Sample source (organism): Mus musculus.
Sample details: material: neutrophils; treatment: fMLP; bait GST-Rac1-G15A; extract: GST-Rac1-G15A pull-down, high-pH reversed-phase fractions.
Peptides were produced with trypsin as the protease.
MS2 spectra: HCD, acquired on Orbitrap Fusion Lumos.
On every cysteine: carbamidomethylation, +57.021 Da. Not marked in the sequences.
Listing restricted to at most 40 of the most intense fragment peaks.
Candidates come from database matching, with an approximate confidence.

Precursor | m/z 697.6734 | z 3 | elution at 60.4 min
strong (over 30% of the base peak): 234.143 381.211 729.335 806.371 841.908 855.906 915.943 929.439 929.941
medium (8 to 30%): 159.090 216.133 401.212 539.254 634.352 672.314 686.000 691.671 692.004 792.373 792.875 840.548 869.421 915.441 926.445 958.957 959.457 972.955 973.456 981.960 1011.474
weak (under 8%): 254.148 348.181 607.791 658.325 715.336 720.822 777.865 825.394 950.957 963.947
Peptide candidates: {"LRD[-18.0106]GDRFWWENPGVFSK": 0.55, "LRDGD[-18.0106]RFWWENPGVFSK": 0.30, "other": 0.15}
Taxon: Mus musculus
Peak assignments for the first candidate:
mz,ion
159.090,imm. W
216.133,y2-H2O
234.143,y2
254.148,PGV internal
348.181,b6 2+
381.211,y3
539.254,b5
607.791,b9 2+
634.352,y6
672.314,b10 2+
691.671,prec-H2O 3+
692.004,prec-NH3 3+
720.822,b11-NH3 2+
729.335,b11 2+
777.865,b12 2+
806.371,b13 2+
825.394,b7-NH3
855.906,b14 2+
929.439,b15 2+
929.941,b15 2+ iso1
963.947,b16-H2O 2+
972.955,b16 2+
973.456,b16 2+ iso1
1011.474,b8-NH3